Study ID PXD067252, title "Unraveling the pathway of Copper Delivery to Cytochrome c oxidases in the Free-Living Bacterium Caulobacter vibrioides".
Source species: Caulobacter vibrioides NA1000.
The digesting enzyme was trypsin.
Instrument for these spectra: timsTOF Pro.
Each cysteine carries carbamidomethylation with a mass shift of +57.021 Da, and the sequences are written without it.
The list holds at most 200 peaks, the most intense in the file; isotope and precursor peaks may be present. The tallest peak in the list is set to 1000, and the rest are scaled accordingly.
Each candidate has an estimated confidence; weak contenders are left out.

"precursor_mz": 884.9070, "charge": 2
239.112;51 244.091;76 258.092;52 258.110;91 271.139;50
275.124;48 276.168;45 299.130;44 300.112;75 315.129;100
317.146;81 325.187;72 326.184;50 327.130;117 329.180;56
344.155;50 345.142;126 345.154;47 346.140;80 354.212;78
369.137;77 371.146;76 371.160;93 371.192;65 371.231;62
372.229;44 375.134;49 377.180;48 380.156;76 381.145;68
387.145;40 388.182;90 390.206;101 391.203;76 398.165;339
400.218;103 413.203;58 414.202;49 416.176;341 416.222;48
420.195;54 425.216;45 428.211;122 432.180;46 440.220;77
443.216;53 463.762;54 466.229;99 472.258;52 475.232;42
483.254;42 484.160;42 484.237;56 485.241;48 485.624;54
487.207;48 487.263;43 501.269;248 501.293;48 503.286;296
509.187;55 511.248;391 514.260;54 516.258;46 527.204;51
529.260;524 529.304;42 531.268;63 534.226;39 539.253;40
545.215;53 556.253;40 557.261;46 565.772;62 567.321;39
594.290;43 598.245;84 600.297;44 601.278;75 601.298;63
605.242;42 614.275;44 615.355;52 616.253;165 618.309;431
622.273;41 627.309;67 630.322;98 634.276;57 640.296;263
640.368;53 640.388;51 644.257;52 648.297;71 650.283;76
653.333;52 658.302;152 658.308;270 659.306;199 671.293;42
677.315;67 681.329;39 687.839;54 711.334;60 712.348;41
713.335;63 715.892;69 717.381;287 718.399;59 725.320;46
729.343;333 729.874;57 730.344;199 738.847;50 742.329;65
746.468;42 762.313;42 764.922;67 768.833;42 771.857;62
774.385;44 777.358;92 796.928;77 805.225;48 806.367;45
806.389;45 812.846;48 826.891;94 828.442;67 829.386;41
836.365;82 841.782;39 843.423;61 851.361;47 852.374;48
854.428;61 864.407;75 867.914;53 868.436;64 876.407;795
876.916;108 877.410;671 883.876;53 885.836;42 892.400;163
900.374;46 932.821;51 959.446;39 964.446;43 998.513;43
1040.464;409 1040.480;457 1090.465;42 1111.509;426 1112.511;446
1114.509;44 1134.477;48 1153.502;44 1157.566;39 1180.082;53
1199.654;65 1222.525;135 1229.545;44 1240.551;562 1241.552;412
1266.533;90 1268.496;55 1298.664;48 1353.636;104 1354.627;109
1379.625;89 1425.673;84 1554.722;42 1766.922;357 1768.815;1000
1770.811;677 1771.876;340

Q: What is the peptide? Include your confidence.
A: TGGEALEAYCVDLNEK (high, 99%)

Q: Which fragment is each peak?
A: y3 at 390.21, y4 at 503.29, y5 at 618.31, y6 at 717.38, y8 at 1040.46, y9 at 1111.51, y9(2+) at 556.25, y10 at 1240.55, y11 at 1353.64, y11(2+) at 677.32, y13(2+) at 777.36, b4 at 345.14, b5 at 416.18, b6 at 529.26, b7 at 658.30, b8 at 729.34, b9 at 892.40, b12 at 1266.53, b13 at 1379.63, y5-18 at 600.30, y5-17 at 601.28, y10-18 at 1222.53, y13-17(2+) at 768.83, b4-18 at 327.13, b5-18 at 398.17, b6-18 at 511.25, b7-18 at 640.30, b8-18 at 711.33, a4 at 317.15, a5 at 388.18, a6 at 501.27, a9 at 864.41, parent-17(2+) at 876.41, parent at 1768.82, NE internal at 244.09, GEA internal at 258.11, GGEA internal at 315.13, GEAL internal at 371.19, CVD internal at 375.13, EALE internal at 443.22, b8+i at 730.34, parent-17(2+)+i at 876.92, y9+i at 1112.51, y10+i at 1241.55

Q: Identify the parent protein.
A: ATP-dependent clp protease ATP-binding subunit ClpA (clpA, A0A0H3C9D6), residues 176 to 191.

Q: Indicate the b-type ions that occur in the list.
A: b4, b5, b6, b7, b8, b9, b12 and b13.

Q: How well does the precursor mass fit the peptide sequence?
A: Theoretical m/z 884.9065; mass error +0.5 ppm.